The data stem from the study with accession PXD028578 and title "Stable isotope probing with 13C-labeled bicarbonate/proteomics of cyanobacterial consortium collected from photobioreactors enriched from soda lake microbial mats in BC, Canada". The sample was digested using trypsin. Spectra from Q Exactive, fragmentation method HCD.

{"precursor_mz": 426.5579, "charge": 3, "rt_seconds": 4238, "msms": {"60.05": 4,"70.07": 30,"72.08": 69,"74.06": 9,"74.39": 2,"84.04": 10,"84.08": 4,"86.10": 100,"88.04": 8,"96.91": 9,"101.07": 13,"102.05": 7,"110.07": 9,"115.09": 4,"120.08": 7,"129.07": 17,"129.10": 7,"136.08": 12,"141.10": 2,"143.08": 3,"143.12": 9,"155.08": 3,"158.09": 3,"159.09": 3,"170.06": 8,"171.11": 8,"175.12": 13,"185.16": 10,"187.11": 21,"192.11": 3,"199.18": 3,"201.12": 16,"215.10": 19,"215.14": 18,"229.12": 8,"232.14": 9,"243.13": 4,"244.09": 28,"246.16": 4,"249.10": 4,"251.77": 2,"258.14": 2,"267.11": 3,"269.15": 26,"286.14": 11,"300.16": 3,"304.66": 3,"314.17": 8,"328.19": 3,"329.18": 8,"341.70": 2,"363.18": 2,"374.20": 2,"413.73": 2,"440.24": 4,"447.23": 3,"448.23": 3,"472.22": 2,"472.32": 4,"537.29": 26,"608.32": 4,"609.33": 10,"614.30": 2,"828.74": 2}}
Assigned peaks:
ion	m/z
y1 +R	175.12
y2 +A	246.16
y3 2+ +H	192.11
y4 +G	440.24
y5 +P	537.29
y5 2+	269.15
y6 +A	608.32
y6 2+	304.66
b2 +AG	129.07
b3 +D	244.09
y1-NH3	158.09
a2	101.07
internal VA-CO	143.12
internal PG	155.08
internal VA	171.11
internal VD-CO	187.11
internal DL-CO	201.12
internal VD	215.10
internal DL	229.12
internal GDL	286.14
internal VDV	314.17
internal DLV	328.19
Imm-P	70.07
Imm-V	72.08
Imm-L/I	86.10
Imm-D	88.04
Imm-H	110.07
Sequence: AGDLVDVAPGHAR
P(correct): 99%
Other candidates: none
Chemical formula: C54H88N18O18; Theoretical neutral mass: 1276.6524 Da; Mass error: -0.4 ppm; Explained intensity: 71%; Cleavages seen: 8 of 12; Observed mass: 1276.652 Da; Residues the ladder does not order: A1-G2, L4-V7